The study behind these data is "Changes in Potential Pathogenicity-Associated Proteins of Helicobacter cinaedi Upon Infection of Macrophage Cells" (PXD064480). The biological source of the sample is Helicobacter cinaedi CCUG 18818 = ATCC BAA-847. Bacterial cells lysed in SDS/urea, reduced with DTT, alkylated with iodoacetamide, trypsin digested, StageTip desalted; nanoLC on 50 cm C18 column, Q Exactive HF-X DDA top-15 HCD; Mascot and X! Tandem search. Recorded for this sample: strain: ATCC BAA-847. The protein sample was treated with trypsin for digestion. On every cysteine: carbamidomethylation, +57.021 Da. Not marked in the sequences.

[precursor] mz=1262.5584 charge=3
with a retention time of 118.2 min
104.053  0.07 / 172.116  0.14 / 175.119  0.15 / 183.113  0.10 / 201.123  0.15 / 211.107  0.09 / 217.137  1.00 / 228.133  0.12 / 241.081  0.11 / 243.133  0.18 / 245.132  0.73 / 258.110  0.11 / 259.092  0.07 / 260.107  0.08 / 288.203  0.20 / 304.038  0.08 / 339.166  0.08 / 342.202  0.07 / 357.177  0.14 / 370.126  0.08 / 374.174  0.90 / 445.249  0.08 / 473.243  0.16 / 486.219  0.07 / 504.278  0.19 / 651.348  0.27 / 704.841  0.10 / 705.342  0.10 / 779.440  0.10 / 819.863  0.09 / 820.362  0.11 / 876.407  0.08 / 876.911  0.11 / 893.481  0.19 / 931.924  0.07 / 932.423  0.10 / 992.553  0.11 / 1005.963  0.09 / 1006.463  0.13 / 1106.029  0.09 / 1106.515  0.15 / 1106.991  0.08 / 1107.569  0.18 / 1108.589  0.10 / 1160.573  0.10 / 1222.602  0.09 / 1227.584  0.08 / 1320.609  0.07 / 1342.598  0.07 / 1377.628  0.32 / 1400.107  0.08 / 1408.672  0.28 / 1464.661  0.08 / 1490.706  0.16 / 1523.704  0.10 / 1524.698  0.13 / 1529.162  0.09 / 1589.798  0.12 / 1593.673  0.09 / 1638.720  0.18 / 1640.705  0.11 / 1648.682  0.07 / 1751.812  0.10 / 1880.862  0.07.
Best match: MLEVQEEEDDDIESLMQIDDGEDDVNKFSELR 99%
Mods: none; Formula: C156H245N39O66S2; Calculated monoisotopic mass: 3784.6455 Da; Precursor mass error: +2.1 ppm; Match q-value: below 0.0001; Observed mass: 3784.653 Da; Residues whose order the peaks leave open: M1-L2, Q5-E13, S14-L15, M16-Q17, G21-E22, S29-E30
Interpreted peaks: 104.053 [imm(M)], 175.119 [y1], 183.113 [SL-18 internal], 201.123 [SL internal], 217.137 [a2], 228.133 [VQ internal], 241.081 [EE-18 internal], 243.133 [LE internal], 245.132 [b2], 258.110 [QE internal], 259.092 [EE internal], 260.107 [MQ internal], 288.203 [y2], 339.166 [EVQ-18 internal], 342.202 [LEV internal], 357.177 [EVQ internal], 374.174 [b3], 445.249 [a4], 473.243 [b4], 486.219 [EVQE internal], 504.278 [y4], 651.348 [y5], 704.841 [y12(2+)], 705.342 [y12(2+)+i], 779.440 [y6], 819.863 [y14(2+)], 820.362 [y14(2+)+i], 876.407 [y15(2+)], 876.911 [y15(2+)+i], 893.481 [y7], 931.924 [y16-17(2+)], 932.423 [y16-17(2+)+i], 992.553 [y8], 1005.963 [y17(2+)], 1006.463 [y17(2+)+i], 1106.029 [y19(2+)], 1107.569 [y9], 1222.602 [y10], 1408.672 [y12], 1523.704 [y13], 1524.698 [y13+i], 1638.720 [y14], 1648.682 [y28-17(2+)], 1751.812 [y15]
Likely co-fragmented peptide: MNTIYDVVVIGCGPAGMSATIEAR, charge 2, m/z 1263.12; its peaks: 1160.573 [y12], 1320.609 [y13], 1377.628 [y14], 1490.706 [y15]